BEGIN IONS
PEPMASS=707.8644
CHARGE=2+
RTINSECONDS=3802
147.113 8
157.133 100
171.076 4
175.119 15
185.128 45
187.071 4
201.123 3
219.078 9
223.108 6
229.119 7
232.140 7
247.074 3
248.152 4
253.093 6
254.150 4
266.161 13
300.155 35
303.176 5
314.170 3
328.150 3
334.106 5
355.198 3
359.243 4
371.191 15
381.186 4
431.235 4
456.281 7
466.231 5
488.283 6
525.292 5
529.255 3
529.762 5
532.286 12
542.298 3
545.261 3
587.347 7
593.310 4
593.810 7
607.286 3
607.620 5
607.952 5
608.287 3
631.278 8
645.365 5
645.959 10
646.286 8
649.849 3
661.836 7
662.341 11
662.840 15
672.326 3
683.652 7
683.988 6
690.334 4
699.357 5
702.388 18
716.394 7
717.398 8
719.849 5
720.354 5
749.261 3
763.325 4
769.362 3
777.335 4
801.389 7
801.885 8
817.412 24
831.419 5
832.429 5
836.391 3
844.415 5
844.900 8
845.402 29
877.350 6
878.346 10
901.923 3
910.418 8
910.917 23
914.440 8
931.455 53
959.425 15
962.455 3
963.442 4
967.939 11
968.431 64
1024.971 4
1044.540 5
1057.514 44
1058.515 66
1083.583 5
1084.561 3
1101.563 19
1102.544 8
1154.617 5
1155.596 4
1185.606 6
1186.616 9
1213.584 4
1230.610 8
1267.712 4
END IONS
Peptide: ALEGINN(+0.98)GITQAGR
P(correct): 99%
Close rivals: none close
Mods: deamidation on N7; Chemical formula: C58H99N19O22; Monoisotopic mass: 1413.7212 Da; Precursor mass error: -4.9 ppm; Bond coverage: 12 of 13; Measured neutral mass: 1413.714 Da; Order not fixed by the main ion series: A1-L2
Fragment assignments: a2 157.133, y1 175.119, b2 185.128, y2 232.140, LEG internal 300.155, y3 303.176, b3 314.170, b4 371.191, y4 431.235, y9^2+ 466.231, y5 532.286, y12-NH3^2+ 607.286, y6 645.365, prec-NH3^2+ 699.357, y7 702.388, y8 817.412, y9 931.455, y10 1044.540, y11 1101.563, y12-NH3 1213.584, y12 1230.610

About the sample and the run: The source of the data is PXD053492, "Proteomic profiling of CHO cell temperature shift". Sample from Cricetulus griseus. Experimental condition: strain: CHO-K1 (monoclonal antibody producing); material: cells; medium: SFM-II; treatment: 37 °C (no shift). The protease used was trypsin. MS/MS on Orbitrap Eclipse, fragmentation by HCD.